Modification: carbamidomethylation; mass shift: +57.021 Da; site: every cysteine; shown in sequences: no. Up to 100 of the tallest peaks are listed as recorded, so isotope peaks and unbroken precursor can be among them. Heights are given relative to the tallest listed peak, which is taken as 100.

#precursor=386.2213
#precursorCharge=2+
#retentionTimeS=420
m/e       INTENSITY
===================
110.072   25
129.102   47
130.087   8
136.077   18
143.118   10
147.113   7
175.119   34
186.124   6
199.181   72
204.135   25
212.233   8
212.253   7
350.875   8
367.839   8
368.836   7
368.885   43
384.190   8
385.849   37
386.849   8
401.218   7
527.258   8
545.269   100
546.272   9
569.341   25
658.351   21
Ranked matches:
#1 ILDPRGT, probability 90%
PTMs: none
Chemical formula: C33H58N10O11
Monoisotopic mass: 770.4287 Da
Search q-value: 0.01
Protein: Pigment epithelium-derived factor (SERPINF1, Q95121)
Precursor neutral mass: 770.428 Da
Annotated peaks:
545.269 y(5)
199.181 a(2)
658.351 y(6)
546.272 y(5) isotope
527.258 y(5)-H2O

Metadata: Species of origin: Corallium rubrum. Proteins were digested with trypsin. The mass spectrometer was Q Exactive HF.